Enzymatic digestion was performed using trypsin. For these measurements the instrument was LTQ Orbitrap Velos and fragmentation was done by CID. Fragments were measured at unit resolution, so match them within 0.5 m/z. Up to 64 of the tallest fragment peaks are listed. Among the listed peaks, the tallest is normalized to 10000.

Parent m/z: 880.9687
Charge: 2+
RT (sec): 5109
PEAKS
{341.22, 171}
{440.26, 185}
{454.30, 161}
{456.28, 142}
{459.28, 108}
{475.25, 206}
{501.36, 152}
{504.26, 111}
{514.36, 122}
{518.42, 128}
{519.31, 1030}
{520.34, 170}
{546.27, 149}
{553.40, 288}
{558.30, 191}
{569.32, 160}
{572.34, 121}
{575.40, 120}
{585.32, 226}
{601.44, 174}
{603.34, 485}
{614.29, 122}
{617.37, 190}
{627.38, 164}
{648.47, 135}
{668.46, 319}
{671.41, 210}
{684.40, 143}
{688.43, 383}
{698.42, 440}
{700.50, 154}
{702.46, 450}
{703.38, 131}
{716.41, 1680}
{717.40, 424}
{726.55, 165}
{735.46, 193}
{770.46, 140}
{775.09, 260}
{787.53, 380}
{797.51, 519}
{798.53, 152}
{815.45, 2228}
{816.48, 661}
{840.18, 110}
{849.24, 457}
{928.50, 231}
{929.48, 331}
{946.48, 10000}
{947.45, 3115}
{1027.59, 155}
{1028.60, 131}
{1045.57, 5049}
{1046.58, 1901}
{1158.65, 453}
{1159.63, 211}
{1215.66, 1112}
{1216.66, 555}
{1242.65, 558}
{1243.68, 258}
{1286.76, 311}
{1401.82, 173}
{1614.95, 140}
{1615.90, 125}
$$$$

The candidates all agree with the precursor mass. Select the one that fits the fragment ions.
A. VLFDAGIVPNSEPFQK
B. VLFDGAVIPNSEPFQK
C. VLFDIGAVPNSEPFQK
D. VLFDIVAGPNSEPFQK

Option: A; peptide: VLFDAGIVPNSEPFQK. The number of matched b and y ions is 18 for A, 15 for B, 15 for C and 12 for D.

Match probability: 99%
Marked peaks: 946.48 y8, 1045.57 y9, 947.45 y8 M+1, 815.45 b8, 1046.58 y9 M+1, 716.41 b7, 1215.66 y11, 519.31 y4, 816.48 b8 M+1, 1242.65 b12, 1216.66 y11 M+1, 797.51 b8-H2O, 603.34 b6, 1158.65 y10, 698.42 b7-H2O, 688.43 a7, 787.53 a8, 929.48 y8-NH3, 1286.76 y12, 775.09 y14^2+, 1243.68 b12 M+1, 928.50 y8-H2O, 585.32 b6-H2O, 1159.63 y10 M+1, 475.25 b4, 520.34 y4 M+1, 798.53 b8-H2O M+1